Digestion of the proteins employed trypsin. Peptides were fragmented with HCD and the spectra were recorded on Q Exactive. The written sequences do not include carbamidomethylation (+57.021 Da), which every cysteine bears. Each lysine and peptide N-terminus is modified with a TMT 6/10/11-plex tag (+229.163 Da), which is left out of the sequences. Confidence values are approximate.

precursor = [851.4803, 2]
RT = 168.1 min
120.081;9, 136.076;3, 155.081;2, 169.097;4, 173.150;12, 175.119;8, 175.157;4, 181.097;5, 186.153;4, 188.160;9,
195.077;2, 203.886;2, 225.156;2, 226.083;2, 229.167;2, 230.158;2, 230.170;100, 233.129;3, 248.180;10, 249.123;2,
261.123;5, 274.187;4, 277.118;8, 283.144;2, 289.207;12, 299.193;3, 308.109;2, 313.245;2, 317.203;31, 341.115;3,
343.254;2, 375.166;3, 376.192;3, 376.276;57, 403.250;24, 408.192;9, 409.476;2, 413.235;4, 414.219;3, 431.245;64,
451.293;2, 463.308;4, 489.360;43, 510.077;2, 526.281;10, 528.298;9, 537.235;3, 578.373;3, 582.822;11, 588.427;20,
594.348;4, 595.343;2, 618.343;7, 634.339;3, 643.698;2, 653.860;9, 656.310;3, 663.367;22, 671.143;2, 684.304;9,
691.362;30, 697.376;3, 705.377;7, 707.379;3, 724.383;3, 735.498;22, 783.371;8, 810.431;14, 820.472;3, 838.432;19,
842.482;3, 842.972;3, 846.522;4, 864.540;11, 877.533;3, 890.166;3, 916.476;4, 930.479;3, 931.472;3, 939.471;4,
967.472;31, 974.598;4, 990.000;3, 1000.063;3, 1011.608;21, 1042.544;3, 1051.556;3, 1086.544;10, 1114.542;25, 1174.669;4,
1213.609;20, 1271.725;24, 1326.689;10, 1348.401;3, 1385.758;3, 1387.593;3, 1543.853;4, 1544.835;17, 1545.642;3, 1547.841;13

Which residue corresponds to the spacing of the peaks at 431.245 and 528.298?
Observed 97.053, residue mass 97.053, matched to proline (P).

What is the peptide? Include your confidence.
SNPYFEFVLK
Assignment confidence: 0.99

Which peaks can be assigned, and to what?
120.081 is F immonium, 136.076 is Y immonium, 230.170 is whole tag, 233.129 is internal-PY-CO, 249.123 is internal-FE-CO, 261.123 is internal-PY, 277.118 is internal-FE, 289.207 is a1, 317.203 is b1, 375.166 is internal-NPY, 376.276 is y1, 403.250 is a2, 408.192 is internal-PYF, 413.235 is b2-H2O, 414.219 is b2-NH3, 431.245 is b2, 489.360 is y2, 528.298 is b3, 537.235 is internal-PYFE, 588.427 is y3, 663.367 is a4, 684.304 is internal-PYFEF, 691.362 is b4, 735.498 is y4, 783.371 is internal-PYFEFV, 810.431 is a5, 838.432 is b5, 842.482 is prec-H2O 2+, 842.972 is prec-NH3 2+, 846.522 is y5-H2O, 864.540 is y5, 939.471 is a6, 967.472 is b6, 1011.608 is y6, 1086.544 is a7, 1114.542 is b7, 1174.669 is y7, 1213.609 is b8, 1271.725 is y8, 1326.689 is b9, 1385.758 is y9

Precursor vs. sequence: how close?
That is an error of -4.9 ppm, since the calculated m/z is 851.4844.

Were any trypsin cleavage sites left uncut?
Missed sites: 0.

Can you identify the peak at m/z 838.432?
m/z 838.432 is labelled b5, which refers to the first 5 residues (SNPYF), charge 1+.

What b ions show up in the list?
b1, b2, b3, b4, b5, b6, b7, b8 and b9.